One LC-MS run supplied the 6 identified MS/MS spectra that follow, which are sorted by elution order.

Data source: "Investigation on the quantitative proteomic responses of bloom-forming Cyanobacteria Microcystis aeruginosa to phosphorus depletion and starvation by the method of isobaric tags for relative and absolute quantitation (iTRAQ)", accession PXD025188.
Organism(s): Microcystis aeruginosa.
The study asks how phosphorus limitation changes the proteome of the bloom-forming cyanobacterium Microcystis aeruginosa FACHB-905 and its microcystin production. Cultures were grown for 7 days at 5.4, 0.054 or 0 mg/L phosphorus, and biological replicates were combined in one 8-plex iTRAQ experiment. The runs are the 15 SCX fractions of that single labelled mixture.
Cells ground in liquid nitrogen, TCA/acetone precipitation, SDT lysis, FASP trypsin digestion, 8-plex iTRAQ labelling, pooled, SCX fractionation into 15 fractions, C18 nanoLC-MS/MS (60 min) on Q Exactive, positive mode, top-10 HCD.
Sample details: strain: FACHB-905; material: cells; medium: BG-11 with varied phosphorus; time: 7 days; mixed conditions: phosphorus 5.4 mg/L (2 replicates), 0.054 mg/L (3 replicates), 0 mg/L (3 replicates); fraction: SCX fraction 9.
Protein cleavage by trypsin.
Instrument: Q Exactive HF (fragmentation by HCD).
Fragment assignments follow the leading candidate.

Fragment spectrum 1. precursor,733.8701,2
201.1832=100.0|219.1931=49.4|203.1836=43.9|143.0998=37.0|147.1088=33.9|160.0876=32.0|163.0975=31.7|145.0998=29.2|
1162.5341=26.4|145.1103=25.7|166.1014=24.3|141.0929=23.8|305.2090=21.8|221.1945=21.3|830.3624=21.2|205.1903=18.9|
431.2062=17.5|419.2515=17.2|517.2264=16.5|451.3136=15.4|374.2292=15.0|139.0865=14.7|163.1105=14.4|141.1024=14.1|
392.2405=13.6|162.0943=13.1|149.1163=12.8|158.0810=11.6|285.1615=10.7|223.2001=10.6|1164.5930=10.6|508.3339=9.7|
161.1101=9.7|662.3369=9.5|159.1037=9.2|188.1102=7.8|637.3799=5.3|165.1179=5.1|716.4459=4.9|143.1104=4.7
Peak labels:
451.31	y1 +K(itraq8)
508.33	y2 +G
637.38	y3 +E
392.24	b1 +(itraq8)-S
830.36	b4 +C(cam)YD
305.21	whole tag
Matches: {"(itraq8)-SC(cam)YDEGK(itraq8)": "90%"}

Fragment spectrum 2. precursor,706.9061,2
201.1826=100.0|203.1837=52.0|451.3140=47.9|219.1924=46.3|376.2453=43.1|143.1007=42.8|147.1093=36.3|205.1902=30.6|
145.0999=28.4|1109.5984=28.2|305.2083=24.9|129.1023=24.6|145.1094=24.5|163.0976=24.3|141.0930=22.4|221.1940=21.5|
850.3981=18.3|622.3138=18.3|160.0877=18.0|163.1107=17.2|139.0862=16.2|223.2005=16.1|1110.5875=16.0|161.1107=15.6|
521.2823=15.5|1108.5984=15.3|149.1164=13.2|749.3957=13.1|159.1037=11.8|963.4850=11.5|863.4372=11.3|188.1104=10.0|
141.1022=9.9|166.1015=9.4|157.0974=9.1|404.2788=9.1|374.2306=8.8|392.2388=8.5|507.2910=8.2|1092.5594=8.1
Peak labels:
451.31	y1 +K(itraq8)
392.24	b1 +(itraq8)-S
521.28	b2 +E
749.40	b4 +ID
863.44	b5 +N
305.21	whole tag
Matches: {"(itraq8)-SEIDNVK(itraq8)": "90%"}

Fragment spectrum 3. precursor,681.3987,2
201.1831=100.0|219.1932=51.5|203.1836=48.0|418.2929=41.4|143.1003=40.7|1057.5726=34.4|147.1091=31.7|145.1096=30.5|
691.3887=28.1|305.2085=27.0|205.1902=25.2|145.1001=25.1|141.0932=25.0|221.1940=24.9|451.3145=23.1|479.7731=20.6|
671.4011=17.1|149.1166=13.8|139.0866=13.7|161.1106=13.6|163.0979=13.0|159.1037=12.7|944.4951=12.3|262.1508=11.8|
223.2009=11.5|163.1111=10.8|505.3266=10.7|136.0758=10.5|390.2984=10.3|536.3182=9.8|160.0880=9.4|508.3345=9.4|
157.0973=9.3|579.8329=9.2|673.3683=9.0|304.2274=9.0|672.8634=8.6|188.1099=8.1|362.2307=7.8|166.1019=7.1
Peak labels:
451.31	y1 +K(itraq8)
508.33	y2 +G
671.40	y3 +Y
944.50	y6 +SAD
418.29	b1 +(itraq8)-L
505.33	b2 +S
691.39	b4 +AD
390.30	a1
136.08	immonium Y
305.21	whole tag
Matches: {"(itraq8)-LSADYGK(itraq8)": "98%"}

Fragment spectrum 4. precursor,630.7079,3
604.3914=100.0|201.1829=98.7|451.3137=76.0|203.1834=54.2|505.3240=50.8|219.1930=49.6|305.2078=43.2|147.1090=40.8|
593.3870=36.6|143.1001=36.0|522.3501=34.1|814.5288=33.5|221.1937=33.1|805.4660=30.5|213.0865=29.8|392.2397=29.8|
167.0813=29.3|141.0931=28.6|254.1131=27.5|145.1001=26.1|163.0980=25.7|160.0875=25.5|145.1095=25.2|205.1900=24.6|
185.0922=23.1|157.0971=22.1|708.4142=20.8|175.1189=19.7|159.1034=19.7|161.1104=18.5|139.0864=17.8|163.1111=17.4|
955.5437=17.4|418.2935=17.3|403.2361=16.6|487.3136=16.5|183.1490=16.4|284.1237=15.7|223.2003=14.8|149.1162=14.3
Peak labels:
451.31	y1 +K(itraq8)
522.35	y2 +A
593.39	y3 +A
708.41	y4 +D
805.47	y5 +P
403.24	y5++
392.24	b1 +(itraq8)-S
505.32	b2 +I
604.39	b3 +V
814.53	b5 +PL
487.31	b2-H2O
284.12	internal PDA
305.21	whole tag
Matches: {"(itraq8)-SIVPLPSSPDAAK(itraq8)": "99%"}

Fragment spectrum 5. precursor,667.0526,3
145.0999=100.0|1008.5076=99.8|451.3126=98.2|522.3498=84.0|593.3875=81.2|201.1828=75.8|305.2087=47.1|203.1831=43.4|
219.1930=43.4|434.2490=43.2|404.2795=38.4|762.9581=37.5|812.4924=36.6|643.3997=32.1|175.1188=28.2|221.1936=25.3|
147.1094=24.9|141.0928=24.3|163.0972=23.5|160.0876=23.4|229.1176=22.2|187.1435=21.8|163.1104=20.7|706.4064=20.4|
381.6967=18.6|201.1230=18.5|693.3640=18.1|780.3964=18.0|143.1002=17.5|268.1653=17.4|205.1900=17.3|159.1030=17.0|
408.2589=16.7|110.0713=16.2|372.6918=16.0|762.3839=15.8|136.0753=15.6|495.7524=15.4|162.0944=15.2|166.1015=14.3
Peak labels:
451.31	y1 +K(itraq8)
522.35	y2 +A
593.39	y3 +A
434.25	b1 +(itraq8)-E
693.36	b4 +TGT
780.40	b5 +S
1008.51	b7 +LD
762.38	b5-H2O
305.21	whole tag
Matches: {"(itraq8)-ETGTSLDLATLAAK(itraq8)": "99%"}

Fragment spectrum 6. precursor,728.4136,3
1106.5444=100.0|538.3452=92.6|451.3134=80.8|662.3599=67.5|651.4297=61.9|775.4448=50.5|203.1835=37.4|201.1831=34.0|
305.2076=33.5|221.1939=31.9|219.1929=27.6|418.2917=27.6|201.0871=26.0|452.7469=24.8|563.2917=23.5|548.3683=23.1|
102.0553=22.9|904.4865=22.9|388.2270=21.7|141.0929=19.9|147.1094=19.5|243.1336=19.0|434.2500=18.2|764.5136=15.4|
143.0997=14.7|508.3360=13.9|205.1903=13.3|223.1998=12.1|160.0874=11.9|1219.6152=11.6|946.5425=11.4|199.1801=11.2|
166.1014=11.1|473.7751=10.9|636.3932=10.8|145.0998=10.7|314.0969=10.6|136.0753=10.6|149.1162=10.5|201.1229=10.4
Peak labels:
451.31	y1 +K(itraq8)
538.35	y2 +S
651.43	y3 +I
764.51	y4 +I
434.25	b1 +(itraq8)-E
563.29	b2 +E
662.36	b3 +V
775.44	b4 +L
904.49	b5 +E
1106.54	b7 +SD
1219.62	b8 +I
201.09	internal AE
201.12	internal IS
243.13	internal LE
102.06	immonium E
305.21	whole tag
Matches: {"(itraq8)-EEVLESDIAEIISK(itraq8)": "99%"}